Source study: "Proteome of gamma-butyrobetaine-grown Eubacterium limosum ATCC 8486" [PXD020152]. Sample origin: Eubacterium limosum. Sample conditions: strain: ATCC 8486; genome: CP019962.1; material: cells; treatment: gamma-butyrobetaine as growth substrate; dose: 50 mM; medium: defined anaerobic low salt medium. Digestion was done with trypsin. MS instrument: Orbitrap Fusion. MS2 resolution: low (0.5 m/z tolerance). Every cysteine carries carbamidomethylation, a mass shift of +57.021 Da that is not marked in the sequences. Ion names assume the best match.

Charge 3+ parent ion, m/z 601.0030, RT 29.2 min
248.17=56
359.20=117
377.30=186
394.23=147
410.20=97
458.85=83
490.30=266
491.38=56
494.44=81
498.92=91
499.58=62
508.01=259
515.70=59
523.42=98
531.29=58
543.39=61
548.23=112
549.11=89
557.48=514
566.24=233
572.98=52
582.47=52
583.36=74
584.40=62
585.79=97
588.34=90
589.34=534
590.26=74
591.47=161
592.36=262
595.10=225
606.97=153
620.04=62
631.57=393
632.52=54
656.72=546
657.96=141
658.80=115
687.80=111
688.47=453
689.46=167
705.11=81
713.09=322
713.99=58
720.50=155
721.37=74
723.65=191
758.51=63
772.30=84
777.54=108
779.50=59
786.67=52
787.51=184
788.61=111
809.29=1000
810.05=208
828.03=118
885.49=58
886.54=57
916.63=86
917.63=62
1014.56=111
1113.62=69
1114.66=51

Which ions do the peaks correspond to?
y(2) = 248.17, y(3) = 377.30, y(4) = 490.30, y(5) = 589.34, y(6) = 688.47, y(7) = 787.51, y(7)++ = 394.23, y(8) = 916.63, y(8)++ = 458.85, y(13)++ = 758.51, y(14)++ = 809.29, b(5) = 543.39, b(7) = 772.30, b(8) = 885.49, b(9) = 1014.56, b(9)++ = 508.01, b(10) = 1113.62, b(10)++ = 557.48, b(11)++ = 606.97, b(12)++ = 656.72, b(13)++ = 713.09, b(14)++ = 777.54, b(15)++ = 828.03, y(3)-H2O = 359.20, b(9)-H2O++ = 498.92, prec-H2O+++ = 595.10, y(4) iso1 = 491.38, y(5) iso1 = 590.26, y(6) iso1 = 689.46, y(7) iso1 = 788.61, y(8) iso1 = 917.63, b(10) iso1 = 1114.66

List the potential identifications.
AITEKDNIEVVVLETK (firm, 99%)